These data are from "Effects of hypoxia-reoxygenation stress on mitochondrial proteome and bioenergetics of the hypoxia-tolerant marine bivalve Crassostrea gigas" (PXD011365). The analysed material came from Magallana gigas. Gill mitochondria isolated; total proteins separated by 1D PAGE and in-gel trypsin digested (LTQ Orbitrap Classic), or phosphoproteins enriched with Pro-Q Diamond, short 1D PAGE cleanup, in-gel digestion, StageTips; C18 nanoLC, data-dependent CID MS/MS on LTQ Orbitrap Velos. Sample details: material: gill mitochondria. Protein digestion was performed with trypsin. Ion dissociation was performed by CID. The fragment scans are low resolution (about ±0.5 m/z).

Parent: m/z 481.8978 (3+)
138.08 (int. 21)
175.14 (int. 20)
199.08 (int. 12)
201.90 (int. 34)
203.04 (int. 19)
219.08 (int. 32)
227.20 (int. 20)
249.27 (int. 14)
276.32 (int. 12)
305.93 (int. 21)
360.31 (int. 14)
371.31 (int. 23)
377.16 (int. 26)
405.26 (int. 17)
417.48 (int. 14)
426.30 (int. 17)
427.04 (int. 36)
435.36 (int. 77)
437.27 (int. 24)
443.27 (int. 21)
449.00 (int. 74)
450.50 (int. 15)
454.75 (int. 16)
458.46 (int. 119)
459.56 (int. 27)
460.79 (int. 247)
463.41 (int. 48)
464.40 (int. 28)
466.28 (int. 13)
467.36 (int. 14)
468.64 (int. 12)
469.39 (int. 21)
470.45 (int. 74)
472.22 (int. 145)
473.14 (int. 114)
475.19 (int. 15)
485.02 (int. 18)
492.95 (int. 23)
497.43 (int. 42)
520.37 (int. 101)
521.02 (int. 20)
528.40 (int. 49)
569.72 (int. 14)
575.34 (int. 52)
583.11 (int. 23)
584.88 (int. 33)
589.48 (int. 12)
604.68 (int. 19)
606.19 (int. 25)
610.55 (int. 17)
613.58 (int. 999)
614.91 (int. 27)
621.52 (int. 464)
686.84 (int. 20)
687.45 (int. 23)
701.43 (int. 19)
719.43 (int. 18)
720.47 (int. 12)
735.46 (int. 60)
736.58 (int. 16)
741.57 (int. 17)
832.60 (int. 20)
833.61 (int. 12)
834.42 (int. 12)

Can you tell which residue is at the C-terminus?
Arginine [R].

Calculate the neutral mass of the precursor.
Computed: 1442.672 Da. Method: (m/z − 1.00728) × 3.

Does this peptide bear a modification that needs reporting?
Yes, report oxidation on M2.

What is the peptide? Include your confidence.
AM[+15.9949]GEAVQMIHQGR
Confidence: 0.99

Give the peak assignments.
- y4, 497.43
- y5^2+, 305.93
- y6^2+, 371.31
- y7^2+, 435.36
- y9^2+, 520.37
- y10^2+, 584.88
- y11^2+, 613.58
- y12^3+, 458.46
- b2, 219.08
- b6, 575.34